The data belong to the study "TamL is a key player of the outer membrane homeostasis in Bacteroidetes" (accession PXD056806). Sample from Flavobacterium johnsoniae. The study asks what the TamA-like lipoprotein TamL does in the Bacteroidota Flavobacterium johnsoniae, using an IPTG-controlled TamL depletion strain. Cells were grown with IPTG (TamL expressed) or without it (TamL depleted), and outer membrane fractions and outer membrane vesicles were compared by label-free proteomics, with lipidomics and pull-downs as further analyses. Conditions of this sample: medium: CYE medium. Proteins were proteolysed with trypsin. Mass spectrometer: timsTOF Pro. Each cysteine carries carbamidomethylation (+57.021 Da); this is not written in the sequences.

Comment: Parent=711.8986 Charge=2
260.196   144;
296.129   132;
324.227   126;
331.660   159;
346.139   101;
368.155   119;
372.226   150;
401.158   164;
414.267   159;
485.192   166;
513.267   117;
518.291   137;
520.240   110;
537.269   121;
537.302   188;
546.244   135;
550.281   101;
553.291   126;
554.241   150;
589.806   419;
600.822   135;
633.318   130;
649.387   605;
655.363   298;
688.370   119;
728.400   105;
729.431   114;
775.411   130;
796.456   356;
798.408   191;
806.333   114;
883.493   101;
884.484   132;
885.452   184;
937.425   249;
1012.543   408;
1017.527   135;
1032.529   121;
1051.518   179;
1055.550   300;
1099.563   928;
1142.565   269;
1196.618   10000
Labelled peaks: y2 +LK 260.196 | y5 +IFE 649.387 | y6 +F 796.456 | y7 +S 883.493 | y8 +E 1012.543 | y9 +S 1099.563 | y9++ 550.281 | y10 +P 1196.618 | y11++ +L 655.363 | b3 +ILP 324.227 | y4-H2O 518.291 | y10-H2O++ 589.806 | int(FIFE) 537.269
Rank 1: ILPSESFIFELK
Reliability: 99%
Runners-up: -
PTMs: none
Molecular formula: C69H107N13O19
Cleavages seen: 8 of 11
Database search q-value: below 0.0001
Source protein: Alpha-amylase (BKM63_13930, A0A1J7BSD7)
Species: Flavobacterium johnsoniae
Stretches of unproven order: I8-E10, L11-K12